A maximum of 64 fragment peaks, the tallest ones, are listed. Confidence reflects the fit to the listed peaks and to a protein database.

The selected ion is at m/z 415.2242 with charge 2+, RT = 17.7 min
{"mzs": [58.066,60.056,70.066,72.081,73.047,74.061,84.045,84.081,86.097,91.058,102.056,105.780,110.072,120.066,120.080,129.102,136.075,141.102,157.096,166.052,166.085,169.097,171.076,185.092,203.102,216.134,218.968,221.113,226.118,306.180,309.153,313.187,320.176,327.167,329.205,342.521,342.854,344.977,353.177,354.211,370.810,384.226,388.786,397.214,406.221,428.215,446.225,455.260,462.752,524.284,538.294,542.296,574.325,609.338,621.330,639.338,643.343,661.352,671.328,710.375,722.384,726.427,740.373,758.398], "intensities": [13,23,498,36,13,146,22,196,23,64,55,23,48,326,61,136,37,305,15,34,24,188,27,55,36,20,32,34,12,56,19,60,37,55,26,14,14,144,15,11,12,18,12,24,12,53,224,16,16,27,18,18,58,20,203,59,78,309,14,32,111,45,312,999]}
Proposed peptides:
1) APSKPAGTT: 99%
PTMs: none
Explained intensity: 68%
Protein: Nucleolar and coiled-body phosphoprotein 1 (NOLC1, Q14978)
Organism: Homo sapiens
Order not fixed by the main ion series: P5-G7
Explained peaks: 758.40 = y8, 70.07 = immonium P, 120.07 = y1, 661.35 = y7, 141.10 = a2, 446.23 = y5, 84.08 = immonium K-NH3, 169.10 = b2, 74.06 = immonium T, 643.34 = y7-H2O, 313.19 = internal PSK, 574.33 = y6, 185.09 = internal PS, 102.06 = y1-H2O, 327.17 = internal PAGT, 428.22 = y5-H2O, 203.10 = y2-H2O, 221.11 = y2, 710.38 = b8, 609.34 = b7, 216.13 = internal SK, 384.23 = b4, 157.10 = internal PS-CO, 226.12 = internal PAG, 406.22 = prec-H2O²⁺, 354.21 = internal KPAG

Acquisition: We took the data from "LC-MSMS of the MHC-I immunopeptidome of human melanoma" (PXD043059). Organism(s): Homo sapiens. Conditions of this sample: extract: MHC class I immunoprecipitated peptides. There was no protease digestion in this experiment. MS/MS acquired on orbitrap.